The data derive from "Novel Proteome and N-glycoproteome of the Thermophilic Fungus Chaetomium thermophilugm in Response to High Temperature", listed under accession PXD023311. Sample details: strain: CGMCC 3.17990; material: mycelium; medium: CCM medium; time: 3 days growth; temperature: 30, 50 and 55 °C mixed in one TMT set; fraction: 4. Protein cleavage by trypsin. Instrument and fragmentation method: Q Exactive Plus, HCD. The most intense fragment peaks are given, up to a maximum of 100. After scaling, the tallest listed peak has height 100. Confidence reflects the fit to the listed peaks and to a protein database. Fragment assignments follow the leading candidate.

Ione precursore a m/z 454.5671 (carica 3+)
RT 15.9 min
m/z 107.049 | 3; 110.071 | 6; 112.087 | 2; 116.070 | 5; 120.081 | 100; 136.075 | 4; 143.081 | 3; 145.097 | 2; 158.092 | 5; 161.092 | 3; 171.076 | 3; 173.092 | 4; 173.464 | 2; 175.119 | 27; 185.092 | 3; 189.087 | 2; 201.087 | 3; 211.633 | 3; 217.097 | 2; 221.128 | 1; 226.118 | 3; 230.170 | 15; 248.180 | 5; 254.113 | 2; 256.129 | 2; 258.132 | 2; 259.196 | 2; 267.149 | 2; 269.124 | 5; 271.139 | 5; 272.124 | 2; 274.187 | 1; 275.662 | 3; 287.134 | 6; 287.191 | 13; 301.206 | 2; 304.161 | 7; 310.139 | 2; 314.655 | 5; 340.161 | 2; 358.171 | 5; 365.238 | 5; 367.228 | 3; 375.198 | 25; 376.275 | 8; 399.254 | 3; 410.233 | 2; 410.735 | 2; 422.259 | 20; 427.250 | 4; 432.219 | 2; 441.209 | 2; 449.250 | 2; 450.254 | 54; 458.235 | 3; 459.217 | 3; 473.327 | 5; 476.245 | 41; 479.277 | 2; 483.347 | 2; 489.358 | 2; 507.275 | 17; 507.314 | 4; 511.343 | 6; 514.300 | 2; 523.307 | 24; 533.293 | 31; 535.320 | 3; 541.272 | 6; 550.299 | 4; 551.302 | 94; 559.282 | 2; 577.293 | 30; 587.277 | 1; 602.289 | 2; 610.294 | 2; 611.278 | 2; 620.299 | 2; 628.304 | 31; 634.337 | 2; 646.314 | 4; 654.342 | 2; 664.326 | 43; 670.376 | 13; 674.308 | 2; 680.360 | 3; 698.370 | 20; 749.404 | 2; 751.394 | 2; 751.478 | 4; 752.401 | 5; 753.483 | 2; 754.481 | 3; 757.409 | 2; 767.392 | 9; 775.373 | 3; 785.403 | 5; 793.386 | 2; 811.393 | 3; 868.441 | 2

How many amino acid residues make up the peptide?
It contains 10 residues.

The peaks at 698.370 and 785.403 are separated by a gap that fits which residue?
The gap equals 87.033 and corresponds to serine (S), which has a residue mass of 87.032.

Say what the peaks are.
y1 +R (175.119), y2 +E (304.161), y3 +A (375.198), y4 +T (476.245), y5 +T (577.293), y6 +S (664.326), y7 +F (811.393), b1 +(+229.16)-G (287.191), b2 +Y (450.254), b3 +T (551.302), b4 +F (698.370), b5 +S (785.403), y1-NH3 (158.092), y2-NH3 (287.134), y3-NH3 (358.171), y4-H2O (458.235), y4-NH3 (459.217), y5-H2O (559.282), y6-H2O (646.314), y7-H2O (793.386), b3-H2O (533.293), b4-H2O (680.360), b5-H2O (767.392), b6-H2O (868.441), a1 (259.196), a2 (422.259), a3 (523.307), a4 (670.376), a5 (757.409), int(TA-CO) (145.097), int(ST-CO) (161.092), int(ST-H2O) (171.076), int(TA) (173.092), int(ST) (189.087), int(AE) (201.087), Imm-R-NH3 (112.087), Imm-F (120.081), Imm-Y (136.075), tag ion (230.170)

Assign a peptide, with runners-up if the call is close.
(+229.16)-GYTFSTTAER
P(correct): 0.99
Not ruled out: none close

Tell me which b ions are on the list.
b1, b2, b3, b4 and b5.

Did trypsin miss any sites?
Zero missed sites.